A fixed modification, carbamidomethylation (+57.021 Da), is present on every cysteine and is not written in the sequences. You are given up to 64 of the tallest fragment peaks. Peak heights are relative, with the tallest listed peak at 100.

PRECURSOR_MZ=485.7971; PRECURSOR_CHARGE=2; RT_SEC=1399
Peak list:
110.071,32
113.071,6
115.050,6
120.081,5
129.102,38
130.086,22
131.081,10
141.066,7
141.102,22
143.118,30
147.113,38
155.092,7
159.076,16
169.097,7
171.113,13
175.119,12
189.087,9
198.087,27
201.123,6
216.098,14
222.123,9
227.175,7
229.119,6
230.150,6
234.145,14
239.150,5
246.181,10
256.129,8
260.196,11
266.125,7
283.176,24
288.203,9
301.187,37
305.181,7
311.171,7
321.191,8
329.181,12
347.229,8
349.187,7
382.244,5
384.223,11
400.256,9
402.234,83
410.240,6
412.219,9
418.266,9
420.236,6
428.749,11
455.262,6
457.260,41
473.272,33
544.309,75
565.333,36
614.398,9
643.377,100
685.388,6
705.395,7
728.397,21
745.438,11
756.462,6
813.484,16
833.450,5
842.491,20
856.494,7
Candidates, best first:
* KPMAVVVAR (0.90)
Modified residues: none
Calculated monoisotopic mass: 969.5794 Da
Mass error: +0.3 ppm
Matched intensity: 5%
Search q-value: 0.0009
From protein: -domain-containing protein (A0A0F7STP6)
Taxon: Phaffia rhodozyma
Precursor neutral mass: 969.580 Da
Stretches of unproven order: A4-A8
Fragment matches:
ion	m/z
y1	175.12
y6	614.40
y7	745.44
y8	842.49
Probable second peptide in the scan: GTGIVAAPASK, charge 2, m/z 486.28; its peaks: y1 147.11, b2 159.08, b3 216.10, y2 234.15, y3 305.18, b4 329.18, y4 402.23, y5 473.27, y6 544.31, y7 643.38, y8 756.46, y9 813.48

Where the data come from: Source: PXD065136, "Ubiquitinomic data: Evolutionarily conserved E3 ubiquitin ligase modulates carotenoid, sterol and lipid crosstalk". Sample organism: Phaffia rhodozyma. Experimental condition: strain: CBS 6938; material: cells; time: 12 h culture; extract: K-ε-GG ubiquitin remnant peptide enrichment. Digested with trypsin. Instrument used: Q Exactive HF-X. Fragmentation used: HCD.